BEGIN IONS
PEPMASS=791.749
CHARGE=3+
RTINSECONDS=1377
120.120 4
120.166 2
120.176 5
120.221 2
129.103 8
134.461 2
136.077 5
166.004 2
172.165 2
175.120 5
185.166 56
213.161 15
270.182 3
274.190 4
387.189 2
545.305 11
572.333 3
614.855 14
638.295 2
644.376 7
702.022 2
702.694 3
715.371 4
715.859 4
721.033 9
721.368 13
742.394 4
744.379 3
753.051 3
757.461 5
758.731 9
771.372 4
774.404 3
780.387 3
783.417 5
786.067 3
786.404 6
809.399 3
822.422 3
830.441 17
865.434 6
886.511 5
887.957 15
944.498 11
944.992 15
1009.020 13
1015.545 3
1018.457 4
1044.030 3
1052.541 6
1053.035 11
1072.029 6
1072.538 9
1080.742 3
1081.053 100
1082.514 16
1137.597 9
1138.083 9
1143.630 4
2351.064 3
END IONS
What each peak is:
mz,ion
175.120,y1
185.166,a2
213.161,b2
270.182,b3
387.189,internal-KEE
545.305,y5
572.333,y10++
644.376,y6
702.022,y19+++
721.033,y20+++
721.368,y20+++ isotope
744.379,b14++
757.461,y7
758.731,y21+++
786.067,p-NH3+++
786.404,p-NH3+++ isotope
830.441,y15++
865.434,b16++
886.511,y8
887.957,y16++
944.498,y17++
944.992,y17++ isotope
1009.020,y18++
1015.545,y9
1044.030,y19-NH3++
1052.541,y19++
1053.035,y19++ isotope
1072.029,y20-H2O++
1072.538,y20-NH3++
1081.053,y20++
1137.597,y21++
1143.630,y10
Matches: {"VIGSELDGSRTDKEELVGEALR": "almost certain"}
Mods: none
Formula: C99H169N29O38
Calculated mass: 2372.2183 Da
Share of listed intensity explained: 75%
Bond coverage: 14 of 21
Source protein: 5'-nucleotidase (DEACI_2595, A0A8S0XY23)
Position in protein: 132-153
Protein's organism: Acididesulfobacillus acetoxydans
Order taken from the database: G8-D12, G18-L21

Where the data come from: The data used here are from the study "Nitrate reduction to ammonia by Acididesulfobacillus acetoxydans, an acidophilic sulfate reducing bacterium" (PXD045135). Taxon: Acididesulfobacillus acetoxydans. Recorded for this sample: strain: DSM 29876; material: cells; medium: anoxic basal medium with glycerol and yeast extract; time: mid-exponential phase; treatment: nitrate as electron acceptor (20 mM nitrate). The protease here was trypsin. Peptides were fragmented with HCD and the spectra were recorded on Orbitrap Exploris 480.